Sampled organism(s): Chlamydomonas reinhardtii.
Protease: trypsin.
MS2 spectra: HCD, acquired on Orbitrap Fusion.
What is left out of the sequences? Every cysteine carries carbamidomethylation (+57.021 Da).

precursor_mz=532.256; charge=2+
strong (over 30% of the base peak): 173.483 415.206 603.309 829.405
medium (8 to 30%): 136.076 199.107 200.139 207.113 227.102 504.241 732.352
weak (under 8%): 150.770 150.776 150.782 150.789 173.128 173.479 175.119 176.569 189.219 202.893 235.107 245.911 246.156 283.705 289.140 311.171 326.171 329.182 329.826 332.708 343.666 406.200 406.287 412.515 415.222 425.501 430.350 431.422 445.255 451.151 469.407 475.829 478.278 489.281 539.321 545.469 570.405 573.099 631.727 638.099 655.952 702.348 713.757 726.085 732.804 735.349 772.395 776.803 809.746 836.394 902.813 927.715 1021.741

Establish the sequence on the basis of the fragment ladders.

The uncharged mass of the precursor at m/z 532.256 (2+) is 1062.497 Da.

y-ion series, C-terminus onward, starting at 19.018 (water plus a proton):
y1 175.119: +156.101 = R
y2 246.156: +71.037 = A
y4 504.241: +258.085 = tentatively E + E
y5 603.309: +99.068 = V
y6 732.352: +129.043 = E
y7 829.405: +97.053 = P
Spacing between the final y ion and MH+: 234.10 = possibly A + Y, or F + S, or H + P (order not shown)

These singly charged ions give only part of the sequence: <gap 234.10>PEV<gap 258.085>AR.

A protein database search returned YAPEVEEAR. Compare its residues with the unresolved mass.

- YA: calculated 234.100, observed 234.10
- EE: calculated 258.085, observed 258.085
Whole peptide: calculated 1062.498 Da, measured 1062.497.

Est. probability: 0.99
What each peak is:
| m/z | ion |
|---|---|
| 175.119 | y1 |
| 246.156 | y2 |
| 504.241 | y4 |
| 603.309 | y5 |
| 732.352 | y6 |
| 829.405 | y7 |
| 415.206 | y7^2+ |
| 235.107 | b2 |
| 406.200 | y7-18^2+ |
| 207.113 | a2 |
| 199.107 | internal PE-28 |
| 227.102 | internal PE |
| 326.171 | internal PEV |
| 136.076 | imm Y |